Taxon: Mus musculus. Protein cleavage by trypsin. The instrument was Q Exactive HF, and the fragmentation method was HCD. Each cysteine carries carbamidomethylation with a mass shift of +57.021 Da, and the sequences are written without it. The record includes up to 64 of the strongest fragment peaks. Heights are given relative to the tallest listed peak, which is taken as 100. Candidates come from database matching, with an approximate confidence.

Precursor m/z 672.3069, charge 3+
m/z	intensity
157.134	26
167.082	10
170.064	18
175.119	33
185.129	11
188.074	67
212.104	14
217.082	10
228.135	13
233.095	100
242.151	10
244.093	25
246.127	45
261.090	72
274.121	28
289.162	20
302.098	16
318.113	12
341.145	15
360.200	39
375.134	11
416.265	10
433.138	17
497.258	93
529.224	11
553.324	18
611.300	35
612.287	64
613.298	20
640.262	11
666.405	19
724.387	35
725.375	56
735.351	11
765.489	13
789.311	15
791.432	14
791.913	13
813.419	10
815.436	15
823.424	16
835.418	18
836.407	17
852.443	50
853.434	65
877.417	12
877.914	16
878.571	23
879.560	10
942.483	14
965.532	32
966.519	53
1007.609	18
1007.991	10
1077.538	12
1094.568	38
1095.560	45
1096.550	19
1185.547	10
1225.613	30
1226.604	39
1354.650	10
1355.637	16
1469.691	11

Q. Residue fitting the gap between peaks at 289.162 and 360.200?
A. With a residue mass of 71.037, alanine (A) matches the gap of 71.038.

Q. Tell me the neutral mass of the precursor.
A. Multiplying (m/z − 1.00728) by 3 gives a neutral mass of 2013.899 Da.

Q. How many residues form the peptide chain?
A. Number of residues: 17.

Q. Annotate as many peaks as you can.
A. 175.119: y1, 289.162: y2, 360.200: y3, 497.258: y4, 612.287: y5, 725.375: y6, 853.434: y7, 966.519: y8, 1095.560: y9, 1226.604: y10, 1355.637: y11, 1469.691: y12, 735.351: y12 2+, 877.914: y15 2+, 261.090: b2, 318.113: b3, 433.138: b4, 789.311: b7, 835.418: y7-H2O, 836.407: y7-NH3, 1077.538: y9-H2O, 233.095: a2, 228.135: int. LN, 242.151: int. IQ, 244.093: int. NE, 302.098: int. EGD, 375.134: int. NEM

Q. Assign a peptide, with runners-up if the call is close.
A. MEGDLNEMEIQLS[+27.9949]HANR (very likely)

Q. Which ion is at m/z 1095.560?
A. Ion y9 is the peak at m/z 1095.560: the last 9 residues (EIQLSHANR), charge 1+.

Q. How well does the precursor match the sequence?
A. The theoretical m/z is 672.3034, which gives an error of +5.2 ppm.

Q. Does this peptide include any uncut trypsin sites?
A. Zero missed sites.

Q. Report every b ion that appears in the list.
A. b2, b3, b4 and b7.